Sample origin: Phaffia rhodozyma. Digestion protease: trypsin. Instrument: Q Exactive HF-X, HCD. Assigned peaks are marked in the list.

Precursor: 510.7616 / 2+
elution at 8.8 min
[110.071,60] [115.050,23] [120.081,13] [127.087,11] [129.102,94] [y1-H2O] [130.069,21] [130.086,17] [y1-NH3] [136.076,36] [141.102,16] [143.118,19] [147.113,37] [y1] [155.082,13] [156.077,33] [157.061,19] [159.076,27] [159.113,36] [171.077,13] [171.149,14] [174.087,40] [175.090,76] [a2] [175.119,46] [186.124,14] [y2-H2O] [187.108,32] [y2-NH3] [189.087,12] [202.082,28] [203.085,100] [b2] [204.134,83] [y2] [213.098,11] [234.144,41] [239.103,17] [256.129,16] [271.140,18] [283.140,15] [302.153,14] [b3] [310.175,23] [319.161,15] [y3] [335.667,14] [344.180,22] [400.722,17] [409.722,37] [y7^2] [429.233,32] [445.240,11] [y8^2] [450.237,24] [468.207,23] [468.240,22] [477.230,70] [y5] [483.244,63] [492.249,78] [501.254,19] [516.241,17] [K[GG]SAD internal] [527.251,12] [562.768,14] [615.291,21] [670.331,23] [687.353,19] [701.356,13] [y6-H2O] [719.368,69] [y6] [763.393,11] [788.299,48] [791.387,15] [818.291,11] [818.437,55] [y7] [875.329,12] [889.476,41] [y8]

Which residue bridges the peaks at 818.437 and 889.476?
A difference of 71.039 is observed; it matches alanine (A), residue mass 71.037.

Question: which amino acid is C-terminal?
Lysine (K)

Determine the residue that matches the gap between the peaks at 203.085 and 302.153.
Gap of 99.068 observed, consistent with residue mass 99.068 for valine (V).

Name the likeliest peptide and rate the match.
MAVK[GG]SADGK, 99%

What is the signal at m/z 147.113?
The ion at m/z 147.113 is y1, corresponding to the last residue (K), charge 1+.

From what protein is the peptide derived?
Mbf1-domain-containing protein (A0A0F7SQ58), residues 84 to 92.

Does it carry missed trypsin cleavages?
It has none.

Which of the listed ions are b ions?
b2 and b3.